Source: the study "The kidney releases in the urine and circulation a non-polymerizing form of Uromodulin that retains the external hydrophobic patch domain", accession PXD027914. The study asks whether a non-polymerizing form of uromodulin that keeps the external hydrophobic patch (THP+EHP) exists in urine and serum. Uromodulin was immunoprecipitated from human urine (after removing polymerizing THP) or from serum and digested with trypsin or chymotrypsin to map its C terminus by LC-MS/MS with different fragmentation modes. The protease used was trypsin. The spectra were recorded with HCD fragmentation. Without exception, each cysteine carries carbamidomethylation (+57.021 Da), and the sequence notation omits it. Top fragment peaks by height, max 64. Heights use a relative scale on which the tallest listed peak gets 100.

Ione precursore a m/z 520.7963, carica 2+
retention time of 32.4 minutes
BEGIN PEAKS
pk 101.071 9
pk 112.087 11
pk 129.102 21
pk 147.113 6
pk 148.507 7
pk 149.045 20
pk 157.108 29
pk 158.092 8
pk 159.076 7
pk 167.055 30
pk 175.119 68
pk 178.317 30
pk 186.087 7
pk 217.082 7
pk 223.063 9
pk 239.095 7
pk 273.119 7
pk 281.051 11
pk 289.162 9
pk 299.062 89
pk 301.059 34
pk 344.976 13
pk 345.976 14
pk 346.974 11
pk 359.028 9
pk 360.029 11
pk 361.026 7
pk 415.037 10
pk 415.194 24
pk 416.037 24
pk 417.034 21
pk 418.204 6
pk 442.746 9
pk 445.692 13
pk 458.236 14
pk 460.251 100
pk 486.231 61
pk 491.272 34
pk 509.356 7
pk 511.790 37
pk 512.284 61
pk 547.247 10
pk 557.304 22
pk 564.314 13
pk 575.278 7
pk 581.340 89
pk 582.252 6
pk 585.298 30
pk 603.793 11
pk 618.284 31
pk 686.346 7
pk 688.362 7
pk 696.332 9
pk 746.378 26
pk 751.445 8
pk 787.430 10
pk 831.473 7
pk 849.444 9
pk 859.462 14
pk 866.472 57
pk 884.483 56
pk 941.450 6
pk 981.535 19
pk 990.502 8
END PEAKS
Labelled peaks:
mz,ion
112.09,imm(R-NH3)
157.11,y1-H2O
158.09,y1-NH3
175.12,y1
273.12,y2-NH3
442.75,y8++
460.25,y4
511.79,parent-H2O++
512.28,parent-NH3++
564.31,b5-NH3
575.28,y5
581.34,b5
688.36,y6
751.45,b7
787.43,y7
849.44,b8-NH3
866.47,b8
884.48,y8
Possible peptides:
- RPVLDLGDR: 0.99
Chemical formula: C44H77N15O14 | Calculated monoisotopic mass: 1039.5774 Da | Cleavages seen: 7 of 8 | Measured neutral mass: 1039.578 Da
Further peaks fit a co-eluting peptide: REEAVTGQSEMLKAEENR (4+, m/z 520.01): y2 289.16, b3 415.19, y3 418.20, b4 486.23, y4 547.25, b5 585.30, y5 618.28, b6 686.35, y6 746.38, y7 859.46, y8 990.50